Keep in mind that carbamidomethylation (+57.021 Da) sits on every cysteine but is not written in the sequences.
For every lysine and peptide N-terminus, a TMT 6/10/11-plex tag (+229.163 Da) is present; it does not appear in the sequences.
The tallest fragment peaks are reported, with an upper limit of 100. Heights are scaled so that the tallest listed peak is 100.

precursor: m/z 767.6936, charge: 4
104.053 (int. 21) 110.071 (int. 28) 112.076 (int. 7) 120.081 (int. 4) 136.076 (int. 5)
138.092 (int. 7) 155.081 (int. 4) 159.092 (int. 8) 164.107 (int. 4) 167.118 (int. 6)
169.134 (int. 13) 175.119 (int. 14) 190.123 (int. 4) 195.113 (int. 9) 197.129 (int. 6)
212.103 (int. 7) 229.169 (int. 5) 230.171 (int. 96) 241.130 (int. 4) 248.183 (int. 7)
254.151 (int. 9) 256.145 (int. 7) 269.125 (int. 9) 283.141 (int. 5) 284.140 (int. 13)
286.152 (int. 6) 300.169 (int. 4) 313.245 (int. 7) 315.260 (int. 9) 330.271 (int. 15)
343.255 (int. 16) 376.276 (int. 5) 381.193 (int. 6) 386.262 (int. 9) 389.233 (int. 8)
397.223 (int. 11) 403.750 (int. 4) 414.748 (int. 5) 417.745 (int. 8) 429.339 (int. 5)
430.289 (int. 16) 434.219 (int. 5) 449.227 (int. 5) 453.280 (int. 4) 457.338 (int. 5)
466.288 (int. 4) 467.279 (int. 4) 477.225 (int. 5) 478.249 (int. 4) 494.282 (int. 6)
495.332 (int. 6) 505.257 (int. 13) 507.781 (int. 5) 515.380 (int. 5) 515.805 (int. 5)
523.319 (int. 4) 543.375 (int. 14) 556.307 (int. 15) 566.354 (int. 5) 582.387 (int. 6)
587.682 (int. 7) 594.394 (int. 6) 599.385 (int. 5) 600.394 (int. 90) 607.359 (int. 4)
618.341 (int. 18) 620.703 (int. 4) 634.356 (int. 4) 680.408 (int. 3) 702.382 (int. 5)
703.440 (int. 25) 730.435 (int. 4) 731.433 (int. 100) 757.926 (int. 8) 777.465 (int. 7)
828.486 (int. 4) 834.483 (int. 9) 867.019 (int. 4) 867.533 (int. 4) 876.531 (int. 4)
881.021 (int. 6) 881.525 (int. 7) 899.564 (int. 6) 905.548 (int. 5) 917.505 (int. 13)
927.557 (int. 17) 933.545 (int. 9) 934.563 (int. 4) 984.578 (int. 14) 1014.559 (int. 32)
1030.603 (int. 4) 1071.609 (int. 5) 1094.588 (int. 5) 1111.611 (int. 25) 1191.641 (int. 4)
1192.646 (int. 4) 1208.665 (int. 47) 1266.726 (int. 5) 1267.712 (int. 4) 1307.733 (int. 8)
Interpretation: ISLGMPVGPNAHKVPPPWLIAMQR
Est. probability: 99%
PTMs: only the fixed ones; Elemental formula: C136[13C]8H233N35[15N]2O32S2; Monoisotopic mass: 3066.7393 Da; Matched intensity: 79%; Bond coverage: 18 of 23; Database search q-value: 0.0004; From protein: Splicing factor 3B subunit 2 (Sf3b2, Q3UJB0); Taxon: Mus musculus; Residues the ladder does not order: P9-H12, W18-L19, M22-Q23
Ion assignments:
104.053 immonium M
110.071 immonium H
155.081 internal-GP
159.092 immonium W
167.118 internal-PP-CO
169.134 internal-PV-CO
175.119 y1
195.113 internal-PP
197.129 internal-PV
212.103 internal-PN
230.171 tag ion
254.151 internal-PVG
256.145 internal-PW-CO
269.125 internal-GPN
283.141 internal-PNA
284.140 internal-PW
286.152 y2-NH3
300.169 internal-WL
315.260 a1
343.255 b1
381.193 internal-PPW
397.223 internal-PWL
429.339 internal-KV-CO
430.289 b2
434.219 y3
457.338 internal-KV
478.249 internal-PPPW
505.257 y4
507.781 y8++
515.380 a3
543.375 b3
556.307 y9++
582.387 b4-H2O
587.682 b13+++
594.394 internal-HKV
600.394 b4
607.359 internal-PPWLI
618.341 y5
620.703 b14+++
680.408 internal-NAHK
702.382 b12++
703.440 a5
731.433 b5
828.486 b6
876.531 internal-PNAHKV
881.021 b13++
881.525 b13++ isotope
899.564 a7
917.505 y7
927.557 b7
984.578 b8
1014.559 y8
1094.588 y9-NH3
1111.611 y9
1191.641 y10-NH3
1192.646 y10-NH3 isotope
1208.665 y10
1307.733 y11

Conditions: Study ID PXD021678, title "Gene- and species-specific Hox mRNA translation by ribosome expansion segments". Sample organism: Mus musculus. Proteins were proteolysed with trypsin. The peptide ions were fragmented by HCD; the mass spectrometer was LTQ Orbitrap Elite.